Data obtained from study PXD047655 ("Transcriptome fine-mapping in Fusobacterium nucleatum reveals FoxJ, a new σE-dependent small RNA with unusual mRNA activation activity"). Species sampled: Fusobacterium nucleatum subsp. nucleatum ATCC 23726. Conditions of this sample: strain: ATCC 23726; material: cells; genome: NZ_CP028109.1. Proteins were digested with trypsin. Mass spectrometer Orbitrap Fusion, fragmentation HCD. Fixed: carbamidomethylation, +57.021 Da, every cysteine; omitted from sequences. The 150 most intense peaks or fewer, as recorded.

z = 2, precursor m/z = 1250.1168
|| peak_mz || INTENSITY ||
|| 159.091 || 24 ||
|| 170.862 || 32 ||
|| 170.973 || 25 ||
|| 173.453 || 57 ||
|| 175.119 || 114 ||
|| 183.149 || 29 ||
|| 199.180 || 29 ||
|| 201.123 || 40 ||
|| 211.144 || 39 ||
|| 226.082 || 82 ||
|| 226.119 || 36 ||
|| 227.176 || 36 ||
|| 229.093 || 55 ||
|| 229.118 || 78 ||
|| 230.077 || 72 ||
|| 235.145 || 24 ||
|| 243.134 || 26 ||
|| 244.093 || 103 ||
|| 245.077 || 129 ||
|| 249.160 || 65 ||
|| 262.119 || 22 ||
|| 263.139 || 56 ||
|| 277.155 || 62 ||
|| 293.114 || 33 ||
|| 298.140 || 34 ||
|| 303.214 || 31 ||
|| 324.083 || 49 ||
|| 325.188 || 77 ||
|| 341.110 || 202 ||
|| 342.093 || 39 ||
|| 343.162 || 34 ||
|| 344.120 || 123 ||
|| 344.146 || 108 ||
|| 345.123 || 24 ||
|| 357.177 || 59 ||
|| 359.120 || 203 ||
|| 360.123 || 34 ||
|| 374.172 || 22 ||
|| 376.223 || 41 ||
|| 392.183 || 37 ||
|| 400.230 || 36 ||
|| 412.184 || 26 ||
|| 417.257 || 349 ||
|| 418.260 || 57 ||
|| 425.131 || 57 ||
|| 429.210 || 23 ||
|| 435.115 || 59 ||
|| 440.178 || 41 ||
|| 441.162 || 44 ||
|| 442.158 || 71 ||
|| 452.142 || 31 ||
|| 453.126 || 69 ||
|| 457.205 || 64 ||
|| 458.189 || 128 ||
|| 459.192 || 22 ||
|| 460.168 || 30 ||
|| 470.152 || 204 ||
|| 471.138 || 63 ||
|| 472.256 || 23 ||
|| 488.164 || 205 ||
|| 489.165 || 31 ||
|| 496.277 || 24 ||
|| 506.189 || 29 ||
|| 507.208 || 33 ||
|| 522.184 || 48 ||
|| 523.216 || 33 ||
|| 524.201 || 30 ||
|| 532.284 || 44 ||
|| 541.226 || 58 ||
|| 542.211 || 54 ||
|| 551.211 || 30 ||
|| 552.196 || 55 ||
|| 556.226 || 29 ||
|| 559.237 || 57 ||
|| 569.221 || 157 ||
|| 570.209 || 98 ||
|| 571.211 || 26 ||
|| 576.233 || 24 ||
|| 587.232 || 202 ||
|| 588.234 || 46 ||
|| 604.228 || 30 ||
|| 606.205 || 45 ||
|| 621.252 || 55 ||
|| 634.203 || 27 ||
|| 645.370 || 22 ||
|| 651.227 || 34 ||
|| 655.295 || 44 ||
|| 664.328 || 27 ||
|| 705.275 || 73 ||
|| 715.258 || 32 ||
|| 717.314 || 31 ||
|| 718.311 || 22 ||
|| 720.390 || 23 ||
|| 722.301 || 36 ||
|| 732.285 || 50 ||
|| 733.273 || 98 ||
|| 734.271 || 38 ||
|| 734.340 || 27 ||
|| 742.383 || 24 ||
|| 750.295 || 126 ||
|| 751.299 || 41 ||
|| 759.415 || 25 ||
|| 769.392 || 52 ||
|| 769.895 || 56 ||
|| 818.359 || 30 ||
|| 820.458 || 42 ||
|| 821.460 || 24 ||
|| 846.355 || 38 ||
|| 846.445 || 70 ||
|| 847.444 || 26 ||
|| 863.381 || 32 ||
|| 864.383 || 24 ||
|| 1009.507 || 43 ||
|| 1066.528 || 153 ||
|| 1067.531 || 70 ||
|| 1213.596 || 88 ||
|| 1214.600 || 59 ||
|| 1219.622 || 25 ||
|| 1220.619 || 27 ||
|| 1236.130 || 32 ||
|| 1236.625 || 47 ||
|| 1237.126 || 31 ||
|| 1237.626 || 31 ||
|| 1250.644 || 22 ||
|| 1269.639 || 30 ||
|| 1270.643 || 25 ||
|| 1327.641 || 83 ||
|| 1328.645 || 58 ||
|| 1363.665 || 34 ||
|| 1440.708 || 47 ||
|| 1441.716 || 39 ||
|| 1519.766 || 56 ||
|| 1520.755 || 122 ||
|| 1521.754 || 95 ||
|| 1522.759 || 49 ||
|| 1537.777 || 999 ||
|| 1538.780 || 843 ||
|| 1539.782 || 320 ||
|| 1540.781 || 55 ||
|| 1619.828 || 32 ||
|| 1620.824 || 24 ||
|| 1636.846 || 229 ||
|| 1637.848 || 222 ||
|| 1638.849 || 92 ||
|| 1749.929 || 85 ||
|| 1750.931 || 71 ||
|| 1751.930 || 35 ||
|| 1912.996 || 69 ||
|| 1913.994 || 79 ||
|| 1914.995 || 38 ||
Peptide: ENDEVYIVPLNFGYSNIDNKR
P(correct): 99%
Next best: nothing close
Calculated monoisotopic mass: 2498.2078 Da
Protein match: MFS transporter (HMPREF0397_1482, D5RE47)
Taxon: Fusobacterium nucleatum
Observed mass: 2498.219 Da
Residues whose order the peaks leave open: E1-N2, P9-L10
Annotated peaks:
ion	m/z
y1	175.12
int PL-28	183.15
int EV-28	201.12
int PL	211.14
b2-18	226.08
int EV	229.12
int ND	230.08
int VY-28	235.15
b2	244.09
int DE	245.08
int YI-28	249.16
int NF	262.12
int VY	263.14
int YI	277.16
y2	303.21
int PLN	325.19
b3-18	341.11
b3-17	342.09
int NID	343.16
int DEV	344.15
b3	359.12
b3 M+1	360.12
int EVY-18	374.17
int VYI	376.22
int EVY	392.18
y3-17	400.23
y3	417.26
y3 M+1	418.26
int NIDN	457.21
int NDEV	458.19
int NDEV M+1	459.19
a4	460.17
b4-18	470.15
b4-17	471.14
int PLNF	472.26
b4	488.16
b4 M+1	489.17
int DEVY	507.21
y4	532.28
a5	559.24
b5-18	569.22
b5-17	570.21
b5-17 M+1	571.21
b5	587.23
b5 M+1	588.23
y5	645.37
y11^2+	664.33
a6	722.30
b6-18	732.29
b6-17	733.27
b6-17 M+1	734.27
y6-17	742.38
b6	750.30
b6 M+1	751.30
y6	759.42
y13^2+	769.39
y13^2+ M+1	769.90
b7-17	846.36
y7	846.45
y7 M+1	847.44
b7	863.38
b7 M+1	864.38
y8	1009.51
y9	1066.53
y9 M+1	1067.53
y10	1213.60
y10 M+1	1214.60
y11	1327.64
y11 M+1	1328.65
y13-18	1519.77
y13-17	1520.76
y13-17 M+1	1521.75
y13-17 M+2	1522.76
y13	1537.78
y13 M+1	1538.78
y13 M+2	1539.78
y13 M+3	1540.78
y14-17	1619.83
y14-17 M+1	1620.82
y14	1636.85
y14 M+1	1637.85
y14 M+2	1638.85
y15	1749.93
y15 M+1	1750.93
y15 M+2	1751.93
y16	1913.00
y16 M+1	1913.99
y16 M+2	1915.00